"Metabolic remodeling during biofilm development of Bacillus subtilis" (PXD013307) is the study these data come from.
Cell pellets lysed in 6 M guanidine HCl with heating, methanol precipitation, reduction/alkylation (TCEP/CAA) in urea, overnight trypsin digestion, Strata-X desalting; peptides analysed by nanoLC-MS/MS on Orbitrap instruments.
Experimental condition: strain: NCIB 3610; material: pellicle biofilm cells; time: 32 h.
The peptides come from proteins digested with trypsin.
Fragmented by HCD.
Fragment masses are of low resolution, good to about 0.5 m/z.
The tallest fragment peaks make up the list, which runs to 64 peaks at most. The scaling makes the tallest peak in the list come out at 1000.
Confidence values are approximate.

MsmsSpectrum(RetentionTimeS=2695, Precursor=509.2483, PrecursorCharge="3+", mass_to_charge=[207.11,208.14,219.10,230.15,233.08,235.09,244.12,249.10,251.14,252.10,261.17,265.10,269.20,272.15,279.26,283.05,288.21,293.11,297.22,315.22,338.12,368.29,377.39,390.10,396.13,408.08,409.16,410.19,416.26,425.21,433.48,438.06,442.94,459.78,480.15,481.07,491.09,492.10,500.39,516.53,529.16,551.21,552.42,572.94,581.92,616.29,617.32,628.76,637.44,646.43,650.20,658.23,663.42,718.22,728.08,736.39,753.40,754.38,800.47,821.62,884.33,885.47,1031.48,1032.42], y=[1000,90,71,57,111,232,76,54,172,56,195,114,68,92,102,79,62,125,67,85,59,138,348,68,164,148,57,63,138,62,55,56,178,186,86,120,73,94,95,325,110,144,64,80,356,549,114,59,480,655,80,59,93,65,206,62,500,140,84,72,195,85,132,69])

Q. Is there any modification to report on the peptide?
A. No, none.

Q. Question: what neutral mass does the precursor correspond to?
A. With 1.00728 as the proton mass, (m/z − 1.00728) × 3 = 1524.723 Da.

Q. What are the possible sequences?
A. AYEMFMHSLQLR
Probability correct: 99%

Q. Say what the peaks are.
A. [(288.21, "y(2)"), (416.26, "y(3)"), (529.16, "y(4)"), (265.10, "y(4)^2"), (616.29, "y(5)"), (753.40, "y(6)"), (377.39, "y(6)^2"), (884.33, "y(7)"), (442.94, "y(7)^2"), (1031.48, "y(8)"), (516.53, "y(8)^2"), (581.92, "y(9)^2"), (646.43, "y(10)^2"), (728.08, "y(11)^2"), (235.09, "b(2)"), (736.39, "y(6)-NH3"), (368.29, "y(6)-H2O^2"), (572.94, "y(9)-H2O^2"), (637.44, "y(10)-H2O^2"), (207.11, "a(2)"), (617.32, "y(5)+i"), (754.38, "y(6)+i"), (885.47, "y(7)+i"), (1032.42, "y(8)+i")]